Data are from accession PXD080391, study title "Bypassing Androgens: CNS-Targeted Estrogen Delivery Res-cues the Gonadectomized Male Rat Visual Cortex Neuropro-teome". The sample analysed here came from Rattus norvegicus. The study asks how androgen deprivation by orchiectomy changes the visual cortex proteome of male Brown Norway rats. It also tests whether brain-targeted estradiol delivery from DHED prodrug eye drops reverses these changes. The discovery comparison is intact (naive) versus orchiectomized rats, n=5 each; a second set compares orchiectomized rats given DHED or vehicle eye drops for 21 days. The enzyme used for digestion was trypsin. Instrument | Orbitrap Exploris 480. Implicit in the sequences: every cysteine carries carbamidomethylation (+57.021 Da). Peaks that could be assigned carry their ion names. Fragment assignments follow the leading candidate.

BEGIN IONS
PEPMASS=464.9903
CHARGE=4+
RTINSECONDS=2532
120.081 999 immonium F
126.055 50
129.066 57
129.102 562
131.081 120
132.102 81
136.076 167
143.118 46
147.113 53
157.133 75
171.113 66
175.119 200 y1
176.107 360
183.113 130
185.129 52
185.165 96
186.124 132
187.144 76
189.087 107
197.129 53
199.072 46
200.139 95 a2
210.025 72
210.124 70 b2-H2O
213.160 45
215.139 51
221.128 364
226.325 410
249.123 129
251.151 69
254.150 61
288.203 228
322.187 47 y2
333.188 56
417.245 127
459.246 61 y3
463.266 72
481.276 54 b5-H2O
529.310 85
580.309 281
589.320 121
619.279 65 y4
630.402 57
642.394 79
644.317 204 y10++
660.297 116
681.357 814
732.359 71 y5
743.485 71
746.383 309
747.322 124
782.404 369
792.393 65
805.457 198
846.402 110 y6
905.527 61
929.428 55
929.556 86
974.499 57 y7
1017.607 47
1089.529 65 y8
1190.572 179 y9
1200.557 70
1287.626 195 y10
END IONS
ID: QVLASAPTDKNLCHFR [99%]
PTMs: only the fixed ones
Elemental formula: C80H129N25O24S
Explained intensity: 26%
Backbone bonds with an ion: 10 of 15
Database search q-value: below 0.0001
Protein match: Pyrroline-5-carboxylate reductase 3 (Pycr3, Q5PQJ6)
Protein positions: 37-52
Likely co-fragmented peptide: ESGTLVYIEKPR, 3+, precursor 464.59. Ions: y4 = 529.310, y5 = 642.394, y6 = 805.457, y8 = 1017.607